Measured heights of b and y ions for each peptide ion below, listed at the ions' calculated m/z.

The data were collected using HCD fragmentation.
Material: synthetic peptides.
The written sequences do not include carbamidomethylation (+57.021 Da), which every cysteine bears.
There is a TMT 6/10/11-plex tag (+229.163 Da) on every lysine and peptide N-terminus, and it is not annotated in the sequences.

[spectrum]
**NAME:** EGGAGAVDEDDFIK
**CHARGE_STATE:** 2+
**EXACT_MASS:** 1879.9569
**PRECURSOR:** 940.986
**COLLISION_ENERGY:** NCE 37
    [359.213,46] <b1>
    [376.276,100] <y1>
    [416.234,17] <b2>
    [473.256,29] <b3>
    [489.360,29] <y2>
    [544.293,29] <b4>
    [601.314,36] <b5>
    [636.428,69] <y3>
    [672.351,53] <b6>
    [751.455,32] <y4>
    [771.420,25] <b7>
    [866.482,11] <y5>
    [886.447,52] <b8>
    [995.525,20] <y6>
    [1015.489,9] <b9>
    [1110.552,12] <y7>
    [1130.516,22] <b10>
    [1209.620,5] <y8>
    [1245.543,46] <b11>
    [1280.657,3] <y9>
    [1337.679,6] <y10>
    [1392.612,11] <b12>
    [1408.716,2] <y11>
    [1465.737,2] <y12>
    [1505.696,6] <b13>
    [1522.759,7] <y13>

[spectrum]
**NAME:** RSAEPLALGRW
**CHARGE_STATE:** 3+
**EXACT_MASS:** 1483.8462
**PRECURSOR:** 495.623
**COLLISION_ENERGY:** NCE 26
    [205.097,5] <y1>
    [237.155,5] <b2^2+>
    [272.674,7] <b3^2+>
    [337.195,100] <b4^2+>
    [385.722,10] <b5^2+>
    [406.742,13] <y7^2+>
    [442.264,23] <b6^2+>
    [477.782,21] <b7^2+>
    [531.304,18] <y4>
    [534.324,12] <b8^2+>
    [562.835,13] <b9^2+>
    [602.341,38] <y5>
    [673.383,7] <b4>
    [715.425,11] <y6>
    [812.478,75] <y7>
    [1012.557,5] <y9>

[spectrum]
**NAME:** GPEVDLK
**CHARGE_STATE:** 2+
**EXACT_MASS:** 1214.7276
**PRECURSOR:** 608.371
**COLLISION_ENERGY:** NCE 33
    [287.192,45] <b1>
    [376.276,29] <y1>
    [384.244,2] <b2>
    [465.279,6] <y6^2+>
    [489.360,100] <y2>
    [513.287,25] <b3>
    [604.387,15] <y3>
    [612.355,9] <b4>
    [703.455,10] <y4>
    [727.382,45] <b5>
    [840.466,5] <b6>
    [929.551,12] <y6>

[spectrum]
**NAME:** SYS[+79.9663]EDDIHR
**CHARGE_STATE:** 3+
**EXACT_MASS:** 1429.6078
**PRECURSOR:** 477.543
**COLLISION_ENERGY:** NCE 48
    [156.593,18] <y2^2+>
    [175.119,100] <y1>
    [213.135,3] <y3^2+>
    [270.648,1] <y4^2+>
    [312.178,69] <y2>
    [317.202,71] <b1>
    [425.262,32] <y3>
    [480.266,22] <b2>
    [540.289,13] <y4>
    [655.316,6] <y5>
    [784.358,2] <y6>

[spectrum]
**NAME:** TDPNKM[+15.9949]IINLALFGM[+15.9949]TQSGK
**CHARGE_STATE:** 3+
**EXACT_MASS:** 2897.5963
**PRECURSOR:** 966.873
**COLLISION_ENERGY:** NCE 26
    [376.276,19] <y1>
    [433.297,12] <y2>
    [446.245,44] <b2>
    [520.329,25] <y3>
    [550.784,6] <y8^2+>
    [637.863,12] <b7^2+>
    [648.388,19] <y4>
    [694.405,25] <b8^2+>
    [749.435,25] <y5>
    [751.426,25] <b9^2+>
    [807.968,56] <b10^2+>
    [843.487,94] <b11^2+>
    [896.471,25] <y6>
    [900.029,100] <b12^2+>
    [953.492,75] <y7>
    [973.563,81] <b13^2+>
    [1002.074,31] <b14^2+>
    [1075.591,25] <b15^2+>
    [1100.561,50] <y8>
    [1126.115,12] <b16^2+>
    [1190.144,12] <b17^2+>
    [1213.645,25] <y9>
    [1227.187,50] <y18^2+>
    [1233.661,6] <b18^2+>
    [1284.682,25] <y10>
    [1511.809,6] <y12>

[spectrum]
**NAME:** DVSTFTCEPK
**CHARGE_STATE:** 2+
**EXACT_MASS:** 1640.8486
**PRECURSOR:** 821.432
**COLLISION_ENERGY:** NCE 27
    [345.197,29] <b1>
    [376.276,5] <y1>
    [444.266,24] <b2>
    [473.328,100] <y2>
    [531.298,14] <b3>
    [602.371,8] <y3>
    [632.345,13] <b4>
    [762.402,12] <y4>
    [779.414,13] <b5>
    [863.449,16] <y5>
    [880.461,9] <b6>
    [1010.518,8] <y6>
    [1040.492,5] <b7>
    [1111.566,6] <y7>
    [1169.535,25] <b8>
    [1198.598,11] <y8>
    [1297.666,5] <y9>